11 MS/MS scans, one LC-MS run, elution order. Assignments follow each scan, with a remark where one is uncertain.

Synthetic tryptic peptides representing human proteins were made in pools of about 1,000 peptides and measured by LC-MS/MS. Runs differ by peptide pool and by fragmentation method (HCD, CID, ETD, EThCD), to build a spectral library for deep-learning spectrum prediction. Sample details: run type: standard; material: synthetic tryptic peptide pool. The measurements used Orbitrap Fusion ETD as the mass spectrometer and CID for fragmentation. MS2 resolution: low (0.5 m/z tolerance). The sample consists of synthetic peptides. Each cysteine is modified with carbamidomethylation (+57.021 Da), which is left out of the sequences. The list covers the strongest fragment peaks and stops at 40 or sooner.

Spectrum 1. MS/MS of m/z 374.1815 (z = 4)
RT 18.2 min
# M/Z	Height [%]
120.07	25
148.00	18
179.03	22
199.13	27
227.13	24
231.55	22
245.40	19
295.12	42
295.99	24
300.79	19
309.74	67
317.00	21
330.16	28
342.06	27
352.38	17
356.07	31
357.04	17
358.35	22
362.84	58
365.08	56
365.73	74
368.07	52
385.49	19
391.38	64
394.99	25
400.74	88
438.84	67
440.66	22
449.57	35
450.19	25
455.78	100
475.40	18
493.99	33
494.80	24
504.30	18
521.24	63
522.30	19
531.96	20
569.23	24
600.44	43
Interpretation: HSQHQPPHLHFE, probability 99%
Identified fragments:
ion	m/z
Imm-F	120.07
y1+	148.00
y2+	295.12
b5++	309.74
b6++	358.35
b10+++	400.74
y7++	438.84
b8++	475.40
b9++	531.96
b10++	600.44

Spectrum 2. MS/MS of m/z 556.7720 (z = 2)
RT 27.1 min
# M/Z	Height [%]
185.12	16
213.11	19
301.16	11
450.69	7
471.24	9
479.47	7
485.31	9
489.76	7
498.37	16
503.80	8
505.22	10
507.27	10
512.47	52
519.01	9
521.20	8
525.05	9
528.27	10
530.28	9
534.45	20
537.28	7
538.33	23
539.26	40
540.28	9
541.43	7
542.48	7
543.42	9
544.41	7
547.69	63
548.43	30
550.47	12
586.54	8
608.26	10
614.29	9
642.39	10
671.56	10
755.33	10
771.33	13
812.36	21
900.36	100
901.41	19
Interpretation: VIEEHFGPNA, probability 99%
Identified fragments:
ion	m/z
a2+	185.12
b2+	213.11
y3+	301.16
y8++	450.69
b4+	471.24
y9-H2O++	498.37
y5+	505.22
y9++	507.27
b9++	512.47
parent-H2O++	547.69
b5+	608.26
y6+	642.39
b6+	755.33
y7+	771.33
b7+	812.36
y8+	900.36
y8+ isotope	901.41

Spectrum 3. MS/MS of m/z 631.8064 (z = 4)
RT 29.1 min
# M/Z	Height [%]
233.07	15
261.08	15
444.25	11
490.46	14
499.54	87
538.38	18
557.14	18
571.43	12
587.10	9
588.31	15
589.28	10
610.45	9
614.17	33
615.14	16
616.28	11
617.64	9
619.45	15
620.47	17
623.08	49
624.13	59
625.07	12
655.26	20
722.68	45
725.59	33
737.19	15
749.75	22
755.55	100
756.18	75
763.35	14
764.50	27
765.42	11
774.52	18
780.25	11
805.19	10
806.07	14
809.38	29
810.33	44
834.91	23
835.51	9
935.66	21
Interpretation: PYVSAHPYCPLIEPHNTSTAGGR, probability 99%
Identified fragments:
ion	m/z
a2+	233.07
b2+	261.08
y5-NH3+	444.25
y10++	499.54
b9++	538.38
b10++	587.10
y12++	620.47
y17+++	624.13
b6+	655.26
y20+++ or b19+++	722.68
y14++	725.59
y21+++ or b13-H2O++	755.55
y8+	763.35
b13++	764.50
y17++	935.66

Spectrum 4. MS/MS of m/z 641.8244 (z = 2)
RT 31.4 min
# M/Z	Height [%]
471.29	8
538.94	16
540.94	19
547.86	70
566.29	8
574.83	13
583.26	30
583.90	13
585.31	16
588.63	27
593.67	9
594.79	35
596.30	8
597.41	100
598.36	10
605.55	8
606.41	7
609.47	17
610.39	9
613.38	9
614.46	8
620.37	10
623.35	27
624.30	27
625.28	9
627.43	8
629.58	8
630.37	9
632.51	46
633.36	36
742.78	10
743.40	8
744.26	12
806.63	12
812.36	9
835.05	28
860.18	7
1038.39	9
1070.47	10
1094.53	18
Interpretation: VIEEHFGPNAVA, probability 75%
Identified fragments:
ion	m/z
b10++	547.86
b11++	597.41
parent-H2O++	632.51
y8+ or b7+	812.36
y10+	1070.47
b10+	1094.53

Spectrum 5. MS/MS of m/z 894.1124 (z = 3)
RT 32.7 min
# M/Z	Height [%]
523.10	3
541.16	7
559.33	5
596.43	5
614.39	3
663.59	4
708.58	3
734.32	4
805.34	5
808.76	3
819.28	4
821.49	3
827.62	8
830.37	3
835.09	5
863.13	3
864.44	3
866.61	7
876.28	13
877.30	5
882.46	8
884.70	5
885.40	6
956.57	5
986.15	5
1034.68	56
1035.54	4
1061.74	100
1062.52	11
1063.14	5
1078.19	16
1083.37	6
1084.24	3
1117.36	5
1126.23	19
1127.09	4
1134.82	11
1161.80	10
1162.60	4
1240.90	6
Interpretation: EGTAEAPLENGGGGDSGAGALERGVAPIK, probability 90%
Identified fragments:
ion	m/z
b6+	559.33
y14++	663.59
y19++	835.09
y21++	956.57
y23++	1061.74
y25++	1161.80

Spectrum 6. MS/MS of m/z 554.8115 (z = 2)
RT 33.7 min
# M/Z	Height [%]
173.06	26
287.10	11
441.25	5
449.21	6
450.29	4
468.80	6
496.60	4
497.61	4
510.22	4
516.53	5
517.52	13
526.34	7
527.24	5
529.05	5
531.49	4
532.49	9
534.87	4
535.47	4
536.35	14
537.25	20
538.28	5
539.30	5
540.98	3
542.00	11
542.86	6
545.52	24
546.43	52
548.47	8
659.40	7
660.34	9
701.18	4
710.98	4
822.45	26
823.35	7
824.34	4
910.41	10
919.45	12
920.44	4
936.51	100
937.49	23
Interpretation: VVLHPLYNPG, probability 99%
Identified fragments:
ion	m/z
y2+	173.06
y3+	287.10
b4+	449.21
b9++	517.52
b6+	659.40
y6+	660.34
b7+	822.45
b7+ isotope	823.35
y8+	910.41
b8-NH3+	919.45
b8-NH3+ isotope	920.44
b8+	936.51
b8+ isotope	937.49

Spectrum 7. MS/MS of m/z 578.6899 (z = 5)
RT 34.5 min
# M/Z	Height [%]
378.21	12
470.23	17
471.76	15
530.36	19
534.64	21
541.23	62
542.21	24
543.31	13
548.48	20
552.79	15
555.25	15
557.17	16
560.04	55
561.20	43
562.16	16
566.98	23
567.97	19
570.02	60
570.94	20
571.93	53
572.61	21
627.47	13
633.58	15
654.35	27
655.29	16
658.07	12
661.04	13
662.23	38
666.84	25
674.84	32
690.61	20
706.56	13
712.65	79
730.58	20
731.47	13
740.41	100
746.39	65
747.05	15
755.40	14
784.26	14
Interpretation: LLDHGAGINTHSNEFKESALTLACYK, probability 90%
Identified fragments:
ion	m/z
y3+	470.23
y4+	541.23
y4+ isotope	542.21
y5+	654.35
b19+++	674.84
b20+++	712.65
b14++	730.58
b21+++	746.39
y6+	755.40

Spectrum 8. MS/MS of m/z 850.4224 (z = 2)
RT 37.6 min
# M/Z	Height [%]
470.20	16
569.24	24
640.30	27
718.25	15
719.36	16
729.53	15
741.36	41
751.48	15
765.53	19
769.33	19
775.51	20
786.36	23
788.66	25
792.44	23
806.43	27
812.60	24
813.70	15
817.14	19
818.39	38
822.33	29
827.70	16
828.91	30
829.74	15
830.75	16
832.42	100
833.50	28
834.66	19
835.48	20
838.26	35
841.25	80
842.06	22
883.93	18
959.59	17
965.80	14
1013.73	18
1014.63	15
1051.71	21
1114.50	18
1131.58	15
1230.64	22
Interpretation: VQAASEM[Oxidation]LLTAVQEHG, probability 90%
Identified fragments:
ion	m/z
y4+	470.20
y5+ or b6-NH3+	569.24
y6+	640.30
y7+	741.36
parent-H2O++	841.25
b9+	959.59
y10+	1114.50
b11+	1131.58
b12+	1230.64

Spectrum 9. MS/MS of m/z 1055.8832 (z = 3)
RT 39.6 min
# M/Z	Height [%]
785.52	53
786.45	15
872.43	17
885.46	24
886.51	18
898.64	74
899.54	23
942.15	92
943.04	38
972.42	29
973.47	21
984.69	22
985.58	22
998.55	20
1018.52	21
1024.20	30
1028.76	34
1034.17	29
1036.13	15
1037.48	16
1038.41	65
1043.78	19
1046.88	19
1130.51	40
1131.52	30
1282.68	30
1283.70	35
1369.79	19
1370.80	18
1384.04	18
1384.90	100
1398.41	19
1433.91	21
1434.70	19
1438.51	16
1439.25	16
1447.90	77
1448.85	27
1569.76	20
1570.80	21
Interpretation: QAVVPLNKM[Oxidation]TAISPEPQTLASTEQNEVPR with an M+1 precursor, probability 75% / Q[Deamidated]AVVPLNKM[Oxidation]TAISPEPQTLASTEQNEVPR, probability 10%
Identified fragments for the first candidate:
ion	m/z
y14++	785.52
y16++	898.64
y17++	942.15
y8+	972.42
y8+ isotope	973.47
y18++	998.55
b19++	1018.52
y19++	1034.17
y10+	1130.51
y10+ isotope	1131.52
b12+	1282.68
b13+	1369.79
b13+ isotope	1370.80
y25++	1384.04
y26++	1433.91
y14+	1569.76
y14+ isotope	1570.80

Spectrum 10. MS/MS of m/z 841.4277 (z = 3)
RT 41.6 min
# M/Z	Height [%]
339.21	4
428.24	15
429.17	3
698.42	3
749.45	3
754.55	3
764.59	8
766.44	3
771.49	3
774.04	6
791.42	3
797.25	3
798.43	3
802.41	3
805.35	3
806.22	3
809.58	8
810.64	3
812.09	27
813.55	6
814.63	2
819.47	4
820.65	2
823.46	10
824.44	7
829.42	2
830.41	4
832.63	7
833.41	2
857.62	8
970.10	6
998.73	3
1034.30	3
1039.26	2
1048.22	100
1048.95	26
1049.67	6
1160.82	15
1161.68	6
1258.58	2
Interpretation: TALSNSPHSRYLAEWPQGVPQLA, probability 90%
Identified fragments:
ion	m/z
y4+	428.24
y4+ isotope	429.17
b14++	764.59
y8+	809.58
y8+ isotope	810.64
b22+++	812.09
b15++	857.62
b17++	970.10
b18++	998.73
b19++	1048.22
b21++	1160.82

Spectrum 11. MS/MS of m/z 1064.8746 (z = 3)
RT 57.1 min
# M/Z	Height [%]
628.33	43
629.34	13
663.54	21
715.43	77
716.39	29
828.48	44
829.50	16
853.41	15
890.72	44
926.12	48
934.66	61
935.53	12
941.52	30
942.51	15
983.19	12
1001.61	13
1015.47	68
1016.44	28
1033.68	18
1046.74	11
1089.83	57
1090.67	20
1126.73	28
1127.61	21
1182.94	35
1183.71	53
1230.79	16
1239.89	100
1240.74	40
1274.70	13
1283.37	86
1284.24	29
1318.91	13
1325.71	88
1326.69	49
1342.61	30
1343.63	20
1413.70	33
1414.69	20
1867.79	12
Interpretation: SYDAQTHLVPMVAPDELPTWILSPQDLR, probability 90%
Identified fragments:
ion	m/z
y5+	628.33
y5+ isotope	629.34
y11++	663.54
y6+	715.43
y6+ isotope	716.39
y7+	828.48
y7+ isotope	829.50
y15++	890.72
y16++	926.12
b17++	934.66
y8+	941.52
y8+ isotope	942.51
b18++	983.19
b9+	1015.47
b9+ isotope	1016.44
b19++	1033.68
y19++	1089.83
b20++	1126.73
y9+	1127.61
b21++	1182.94
b22-H2O++	1230.79
b22++	1239.89
b23++	1283.37
y11+	1325.71
y11+ isotope	1326.69
b12+	1342.61
b12+ isotope	1343.63
b13+	1413.70
b13+ isotope	1414.69
b17+	1867.79